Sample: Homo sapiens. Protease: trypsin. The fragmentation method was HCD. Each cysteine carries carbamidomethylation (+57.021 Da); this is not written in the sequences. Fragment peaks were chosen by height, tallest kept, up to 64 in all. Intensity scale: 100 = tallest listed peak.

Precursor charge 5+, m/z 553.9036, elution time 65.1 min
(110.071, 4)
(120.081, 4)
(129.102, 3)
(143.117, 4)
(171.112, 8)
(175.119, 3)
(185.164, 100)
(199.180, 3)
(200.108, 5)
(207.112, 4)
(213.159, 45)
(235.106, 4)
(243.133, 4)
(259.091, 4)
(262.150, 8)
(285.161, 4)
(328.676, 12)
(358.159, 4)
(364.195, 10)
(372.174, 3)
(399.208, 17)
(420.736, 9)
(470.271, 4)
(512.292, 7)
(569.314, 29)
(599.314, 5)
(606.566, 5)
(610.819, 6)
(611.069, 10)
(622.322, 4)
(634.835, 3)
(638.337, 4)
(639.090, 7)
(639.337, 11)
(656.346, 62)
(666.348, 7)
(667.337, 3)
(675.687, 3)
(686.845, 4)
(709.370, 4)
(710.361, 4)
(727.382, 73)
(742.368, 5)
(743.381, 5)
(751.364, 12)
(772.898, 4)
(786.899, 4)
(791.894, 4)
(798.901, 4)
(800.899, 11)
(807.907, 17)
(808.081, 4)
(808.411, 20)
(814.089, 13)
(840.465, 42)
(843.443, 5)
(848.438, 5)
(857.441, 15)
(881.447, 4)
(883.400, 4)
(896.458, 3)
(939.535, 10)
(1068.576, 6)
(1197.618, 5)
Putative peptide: IVLGGTTVHNTKSFLEEVLASGLHSR (prob. 0.99)
Modifications: none
Formula: C122H201N35O38
Monoisotopic mass: 2764.4872 Da
Precursor mass error: -2.0 ppm
Bond coverage: 15 of 25
Source protein: Vacuolar protein sorting-associated protein 45 (VPS45, Q9NRW7)
Protein positions: 530-555
Order taken from the database: I1-V2, G4-V8, H9-K12, S13-L15
Peak labels: {"y1": 175.119, "y2": 262.150, "y3": 399.208, "y3^2": 200.108, "y4": 512.292, "y5": 569.314, "y5^2": 285.161, "y6": 656.346, "y6^2": 328.676, "y7": 727.382, "y7^2": 364.195, "y7^3": 243.133, "y8": 840.465, "y8^2": 420.736, "y9": 939.535, "y9^2": 470.271, "y10": 1068.576, "y11": 1197.618, "y11^2": 599.314, "y14^2": 772.898, "y18^3": 675.687, "y23^3": 814.089, "b2": 213.159, "y6-H2O": 638.337, "y7-H2O": 709.370, "y7-NH3": 710.361, "a2": 185.164, "internal LG-CO": 143.117, "internal LG": 171.112, "internal SF-CO": 207.112, "internal SF": 235.106, "internal EE": 259.091, "internal EEV": 358.159, "internal LEE": 372.174, "H immonium": 110.071, "F immonium": 120.081}